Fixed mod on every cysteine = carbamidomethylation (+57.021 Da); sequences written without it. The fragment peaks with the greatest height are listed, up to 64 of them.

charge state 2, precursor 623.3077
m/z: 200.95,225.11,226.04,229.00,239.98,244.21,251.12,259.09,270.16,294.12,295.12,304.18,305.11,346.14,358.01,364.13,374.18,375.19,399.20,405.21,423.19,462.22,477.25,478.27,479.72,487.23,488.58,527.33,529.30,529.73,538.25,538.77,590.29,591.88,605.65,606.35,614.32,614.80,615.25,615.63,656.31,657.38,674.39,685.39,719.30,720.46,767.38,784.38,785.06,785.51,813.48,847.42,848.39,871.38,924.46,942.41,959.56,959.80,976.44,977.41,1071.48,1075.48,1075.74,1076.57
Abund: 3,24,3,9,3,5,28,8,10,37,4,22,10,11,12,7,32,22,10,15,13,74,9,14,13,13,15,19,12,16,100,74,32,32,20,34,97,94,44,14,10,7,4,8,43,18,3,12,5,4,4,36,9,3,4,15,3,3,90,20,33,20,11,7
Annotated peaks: 270.16 b3+, 304.18 y2+, 375.19 y3+, 399.20 b4+, 462.22 y4+, 479.72 y8-H2O++, 527.33 b5+, 538.25 y9++, 590.29 y5+, 614.32 precursor-H2O++, 656.31 b6+, 719.30 y6+, 720.46 y6+ isotope, 767.38 b7-NH3+, 784.38 b7+, 847.42 y7+, 848.39 y7+ isotope, 871.38 b8+, 924.46 b9-H2O+, 942.41 b9+, 976.44 y8+, 977.41 y8+ isotope, 1071.48 b10+, 1075.48 y9+
Top candidate: AVVEQEQSAER
Match confidence: 0.99
Not ruled out: none
Modifications: none
Monoisotopic mass: 1244.5997 Da
Error: +0.9 ppm
Matched intensity: 52%
Protein match: 30S ribosomal protein S1 (BAE27_06585, A0A1E7YN56)
Residues: 181-191
Species: Acidithiobacillus caldus
Residues whose order the peaks leave open: A1-V2

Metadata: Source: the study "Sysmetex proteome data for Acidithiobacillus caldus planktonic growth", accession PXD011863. Species sampled: Acidithiobacillus caldus. Recorded for this sample: material: planktonic cells. Protease: trypsin. Measured on LTQ Orbitrap Elite. MS2 resolution: low (0.5 m/z tolerance).